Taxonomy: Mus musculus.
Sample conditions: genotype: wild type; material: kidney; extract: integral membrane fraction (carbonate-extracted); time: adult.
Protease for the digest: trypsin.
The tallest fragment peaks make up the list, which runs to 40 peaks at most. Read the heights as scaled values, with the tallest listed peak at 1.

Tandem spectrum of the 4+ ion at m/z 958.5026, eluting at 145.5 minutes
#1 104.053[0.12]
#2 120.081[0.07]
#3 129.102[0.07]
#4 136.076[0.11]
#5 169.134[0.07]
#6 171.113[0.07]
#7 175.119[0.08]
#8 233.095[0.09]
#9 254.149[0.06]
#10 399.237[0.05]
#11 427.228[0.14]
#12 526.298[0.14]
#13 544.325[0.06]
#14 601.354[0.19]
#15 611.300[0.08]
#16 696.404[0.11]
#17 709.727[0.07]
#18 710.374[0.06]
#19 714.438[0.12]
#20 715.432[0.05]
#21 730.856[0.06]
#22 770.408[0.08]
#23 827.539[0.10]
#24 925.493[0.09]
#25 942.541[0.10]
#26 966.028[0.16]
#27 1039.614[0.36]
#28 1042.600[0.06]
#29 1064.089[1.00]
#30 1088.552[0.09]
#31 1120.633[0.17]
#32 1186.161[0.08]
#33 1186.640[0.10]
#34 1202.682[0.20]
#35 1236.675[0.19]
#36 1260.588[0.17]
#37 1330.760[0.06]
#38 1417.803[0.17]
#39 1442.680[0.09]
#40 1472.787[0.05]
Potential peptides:
1. VAGAGAVGLGGDYDGVTMLPVGLEDVSKYPDLIAELLR 90%
Modifications: none | Monoisotopic mass: 3829.9812 Da | Error: +0.0 ppm | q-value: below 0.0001 | Protein match: Dipeptidase 1 (Dpep1, P31428) | Residues: 293-330 | Taxon: Mus musculus | Residues the ladder does not order: V1-A2, G3-A6, G8-L9, G10-G15, P20-V21, G22-V26, S27-K28, P30-D31, L32-L37
Matched peaks: y(19)^2 (1064.089), y(9) (1039.614), y(10) (1202.682), y(22)^2 (1236.675), y(20)^2 (1120.633), b(15) (1260.588), y(12) (1417.803), y(17)^2 (966.028), b(6) (427.228), b(7) (526.298), M immonium (104.053), Y immonium (136.076), b(9) (696.404), y(7) (827.539), internal TM (233.095), b(17)-H2O (1442.680), internal PVGLED (611.300), y(21)^2 (1186.161), y(1) (175.119), y(19)^3 (709.727), b(2) (171.113), internal PVG (254.149), a(6) (399.237)